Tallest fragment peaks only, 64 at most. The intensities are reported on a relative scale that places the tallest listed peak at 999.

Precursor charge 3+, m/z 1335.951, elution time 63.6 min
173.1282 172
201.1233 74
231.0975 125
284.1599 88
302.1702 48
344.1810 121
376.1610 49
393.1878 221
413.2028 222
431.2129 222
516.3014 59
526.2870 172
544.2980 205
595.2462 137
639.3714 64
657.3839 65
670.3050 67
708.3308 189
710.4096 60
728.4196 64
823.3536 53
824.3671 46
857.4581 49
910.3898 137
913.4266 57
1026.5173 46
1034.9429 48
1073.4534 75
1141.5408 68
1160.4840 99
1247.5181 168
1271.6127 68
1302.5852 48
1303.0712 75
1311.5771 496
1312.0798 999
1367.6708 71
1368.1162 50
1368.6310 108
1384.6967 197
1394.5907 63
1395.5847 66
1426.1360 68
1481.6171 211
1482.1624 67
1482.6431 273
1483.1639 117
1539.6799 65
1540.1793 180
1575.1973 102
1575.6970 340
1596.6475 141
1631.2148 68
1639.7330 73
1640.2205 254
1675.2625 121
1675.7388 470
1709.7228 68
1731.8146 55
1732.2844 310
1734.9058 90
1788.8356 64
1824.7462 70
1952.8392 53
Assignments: 173.1282 [a2]; 201.1233 [b2]; 231.0975 [int(TE)]; 284.1599 [b3-H2O]; 302.1702 [b3]; 344.1810 [int(ITE)]; 376.1610 [y2-NH3]; 393.1878 [y2]; 413.2028 [b4-H2O]; 431.2129 [b4]; 516.3014 [a5]; 526.2870 [b5-H2O]; 544.2980 [b5]; 595.2462 [y4]; 639.3714 [b6-H2O]; 657.3839 [b6]; 670.3050 [int(PSEQID)]; 708.3308 [y5]; 710.4096 [b7-H2O]; 728.4196 [b7]; 823.3536 [y6]; 857.4581 [b8]; 910.3898 [y7]; 1073.4534 [y8]; 1160.4840 [y9]; 1247.5181 [y10]; 1271.6127 [b12]; 1303.0712 [y22-NH3(2+)]; 1311.5771 [y22(2+)]; 1312.0798 [y22(2+)+i]; 1367.6708 [b13-NH3]; 1368.1162 [y23(2+)]; 1384.6967 [b13]; 1394.5907 [y11]; 1395.5847 [y11+i]; 1481.6171 [y12]; 1482.1624 [y25(2+)]; 1539.6799 [y26(2+)]; 1540.1793 [y26(2+)+i]; 1575.1973 [y27(2+)]; 1575.6970 [y27(2+)+i]; 1596.6475 [y13]; 1631.2148 [y28-NH3(2+)]; 1709.7228 [y14]; 1824.7462 [y15]; 1952.8392 [y16]
Proposed peptide: SITEIIAEADNNIPSEQIDKDIDSFSSYSDISDW[+31.9898]R (90%)
Molecular formula: C171H261N43O68
Bonds covered: 25 of 34
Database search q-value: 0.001
Protein's organism: Caenorhabditis elegans

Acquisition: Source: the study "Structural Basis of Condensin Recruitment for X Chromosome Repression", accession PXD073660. The specimen is from Caenorhabditis elegans. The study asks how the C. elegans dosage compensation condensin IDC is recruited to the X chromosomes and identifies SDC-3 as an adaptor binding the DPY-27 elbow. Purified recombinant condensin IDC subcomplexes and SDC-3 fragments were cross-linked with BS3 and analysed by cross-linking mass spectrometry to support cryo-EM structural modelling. Sample conditions: treatment: BS3 cross-linking; dose: 0.5 mM BS3; extract: in-gel trypsin digest of cross-linked bands. Proteolytic enzyme: trypsin. MS instrument: Orbitrap Ascend.